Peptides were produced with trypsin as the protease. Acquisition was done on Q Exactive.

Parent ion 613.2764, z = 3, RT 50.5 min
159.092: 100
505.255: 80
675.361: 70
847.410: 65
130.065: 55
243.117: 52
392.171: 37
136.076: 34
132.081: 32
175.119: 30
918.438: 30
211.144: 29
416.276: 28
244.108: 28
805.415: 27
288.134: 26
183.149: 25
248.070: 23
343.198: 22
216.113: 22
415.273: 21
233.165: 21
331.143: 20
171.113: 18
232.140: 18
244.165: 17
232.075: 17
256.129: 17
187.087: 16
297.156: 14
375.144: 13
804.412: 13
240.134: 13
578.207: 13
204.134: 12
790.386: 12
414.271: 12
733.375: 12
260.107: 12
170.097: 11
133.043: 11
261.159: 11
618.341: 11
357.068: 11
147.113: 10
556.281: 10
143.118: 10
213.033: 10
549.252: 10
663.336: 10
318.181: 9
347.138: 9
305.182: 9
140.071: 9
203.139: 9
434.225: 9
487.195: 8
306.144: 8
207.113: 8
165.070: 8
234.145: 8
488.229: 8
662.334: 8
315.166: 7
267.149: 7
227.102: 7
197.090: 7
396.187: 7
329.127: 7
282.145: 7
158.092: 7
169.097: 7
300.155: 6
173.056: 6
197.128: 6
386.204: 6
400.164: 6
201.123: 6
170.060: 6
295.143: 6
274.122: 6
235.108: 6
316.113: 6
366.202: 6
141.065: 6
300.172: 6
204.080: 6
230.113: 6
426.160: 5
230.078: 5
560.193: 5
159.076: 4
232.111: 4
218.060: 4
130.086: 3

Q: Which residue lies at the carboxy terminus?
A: R, arginine.

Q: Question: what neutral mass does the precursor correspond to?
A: Neutral mass = 3 × (m/z − 1.00728) = 1836.807 Da.

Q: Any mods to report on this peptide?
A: Yes: carbamidomethylation on C2, carbamidomethylation on C4, deamidation on N11 and carbamidomethylation on C15.

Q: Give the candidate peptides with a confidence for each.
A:
1) SC(cam)VC(cam)AVGWAGN(deam)GLLC(cam)GR (99%)

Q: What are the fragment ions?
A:
immonium W	159.092
y4	505.255
y6	675.361
y8	847.410
y3	392.171
y1	175.119
b2	248.070
VC(cam)A internal	331.143
y2	232.140
y3-17	375.144
b5	578.207
y7	790.386
immonium C(cam)	133.043
y5	618.341
b3	347.138
y4-17	488.229
b3-18	329.127
y1-17	158.092
GN(deam)G internal	230.078
b5-18	560.193

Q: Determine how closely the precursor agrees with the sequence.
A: Theoretical m/z 613.2763; mass error +0.2 ppm.

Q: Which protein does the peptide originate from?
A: Cartilage oligomeric matrix protein (COMP, F6U3D3), residues 256 to 272.

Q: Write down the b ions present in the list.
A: b2, b3 and b5.